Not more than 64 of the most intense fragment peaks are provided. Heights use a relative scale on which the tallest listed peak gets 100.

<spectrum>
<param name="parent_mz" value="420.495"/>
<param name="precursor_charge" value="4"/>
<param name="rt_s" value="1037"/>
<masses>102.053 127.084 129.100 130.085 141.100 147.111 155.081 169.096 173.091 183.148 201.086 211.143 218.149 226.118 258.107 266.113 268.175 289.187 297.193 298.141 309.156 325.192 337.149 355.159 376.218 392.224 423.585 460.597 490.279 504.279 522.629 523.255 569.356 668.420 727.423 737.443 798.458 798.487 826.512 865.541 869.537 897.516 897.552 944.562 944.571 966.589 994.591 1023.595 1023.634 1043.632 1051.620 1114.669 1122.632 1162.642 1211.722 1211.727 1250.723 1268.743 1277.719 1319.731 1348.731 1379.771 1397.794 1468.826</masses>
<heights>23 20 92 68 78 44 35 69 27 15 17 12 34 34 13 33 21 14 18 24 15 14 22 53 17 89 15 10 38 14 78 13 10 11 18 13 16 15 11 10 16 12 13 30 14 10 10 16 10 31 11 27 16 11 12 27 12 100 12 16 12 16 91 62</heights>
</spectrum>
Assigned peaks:
- y(14), 1268.743
- y(15), 1397.794
- y(17)^4, 392.224
- y(17)^3, 522.629
- int(PA), 169.096
- y(1)-NH3, 130.085
- y(16), 1468.826
- int(PAEG), 355.159
- y(1), 147.111
- y(16)^3, 490.279
- int(GP), 155.081
- y(2), 218.149
- int(GPA), 226.118
- y(11), 1043.632
- y(10), 944.562
- int(AE-CO), 173.091
- y(12), 1114.669
- int(PAE), 298.141
- y(4), 376.218
- int(AE), 201.086
- y(9)-H2O, 798.458
- y(15)-H2O, 1379.771
- a(2), 183.148
- y(14)^3, 423.585
- y(6), 504.279
- y(3), 289.187
- int(PAEGPA), 523.255
- int(AEG), 258.107
- b(2), 211.143
- y(14)-H2O, 1250.723
- y(13), 1211.722
Possible peptides: {"LPAEGPAVKRGVGASAAK": "99%"}
Modified residues: none | Chemical formula: C73H127N23O22 | Calculated mass: 1677.9526 Da | Matched intensity: 63% | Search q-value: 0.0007 | Taxon: Mycobacterium tuberculosis | Observed mass: 1677.951 Da

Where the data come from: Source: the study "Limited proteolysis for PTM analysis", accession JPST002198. The proteins were cleaved with trypsin. Data were collected on TripleTOF 5600.